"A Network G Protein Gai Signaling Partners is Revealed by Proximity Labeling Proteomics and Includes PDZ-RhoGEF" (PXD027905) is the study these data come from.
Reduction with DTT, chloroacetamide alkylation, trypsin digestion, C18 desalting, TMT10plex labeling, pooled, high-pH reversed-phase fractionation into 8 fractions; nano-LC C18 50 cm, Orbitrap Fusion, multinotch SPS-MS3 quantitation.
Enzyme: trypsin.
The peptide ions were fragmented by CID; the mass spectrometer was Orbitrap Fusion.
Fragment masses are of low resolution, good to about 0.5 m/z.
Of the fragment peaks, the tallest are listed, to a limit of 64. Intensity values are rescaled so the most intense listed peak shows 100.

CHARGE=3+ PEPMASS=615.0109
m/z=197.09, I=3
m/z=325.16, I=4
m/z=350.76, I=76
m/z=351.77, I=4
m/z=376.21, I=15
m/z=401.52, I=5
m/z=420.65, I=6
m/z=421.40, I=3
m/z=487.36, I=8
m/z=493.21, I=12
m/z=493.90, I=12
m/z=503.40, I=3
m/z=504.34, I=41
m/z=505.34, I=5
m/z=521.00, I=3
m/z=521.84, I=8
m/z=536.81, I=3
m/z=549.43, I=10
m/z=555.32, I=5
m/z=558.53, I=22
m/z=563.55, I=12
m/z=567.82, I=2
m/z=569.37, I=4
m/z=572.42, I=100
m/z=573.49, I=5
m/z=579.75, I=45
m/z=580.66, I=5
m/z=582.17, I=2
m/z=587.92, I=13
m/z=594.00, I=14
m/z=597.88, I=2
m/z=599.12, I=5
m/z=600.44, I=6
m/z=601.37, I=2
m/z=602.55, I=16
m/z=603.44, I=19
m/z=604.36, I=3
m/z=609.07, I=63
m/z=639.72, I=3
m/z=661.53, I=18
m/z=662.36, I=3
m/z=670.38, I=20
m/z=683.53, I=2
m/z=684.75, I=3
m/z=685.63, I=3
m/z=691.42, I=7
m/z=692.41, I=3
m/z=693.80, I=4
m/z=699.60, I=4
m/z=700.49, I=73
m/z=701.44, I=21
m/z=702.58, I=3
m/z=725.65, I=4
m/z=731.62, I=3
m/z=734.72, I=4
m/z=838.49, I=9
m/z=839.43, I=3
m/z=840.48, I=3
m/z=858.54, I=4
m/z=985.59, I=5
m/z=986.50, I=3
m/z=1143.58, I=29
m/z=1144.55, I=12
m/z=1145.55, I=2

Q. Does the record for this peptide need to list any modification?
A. Yes: a TMT 6/10/11-plex tag on the N-terminus, oxidation on M6 and a TMT 6/10/11-plex tag on K12.

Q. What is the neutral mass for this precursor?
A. A neutral mass of 1842.011 Da follows from (m/z − 1.00728) × 3.

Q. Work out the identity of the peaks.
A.
  376.21 y1
  504.34 y2
  603.44 y3
  700.49 y4
  350.76 y4^2+
  858.54 y6
  503.40 y7^2+
  693.80 y10^2+
  691.42 b4
  838.49 b5
  985.59 b6
  493.21 b6^2+
  521.84 b7^2+
  1143.58 b8
  572.42 b8^2+
  670.38 b10^2+
  487.36 y2-17
  683.53 y4-17
  563.55 b8-18^2+
  661.53 b10-18^2+
  609.07 prec-18^3+
  505.34 y2 M+1
  604.36 y3 M+1
  692.41 b4 M+1
  701.44 y4 M+1
  839.43 b5 M+1
  986.50 b6 M+1
  1144.55 b8 M+1

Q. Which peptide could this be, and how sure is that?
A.
* (+229.16)-NIYAFM(+15.99)GTPVQK(+229.16) [99%]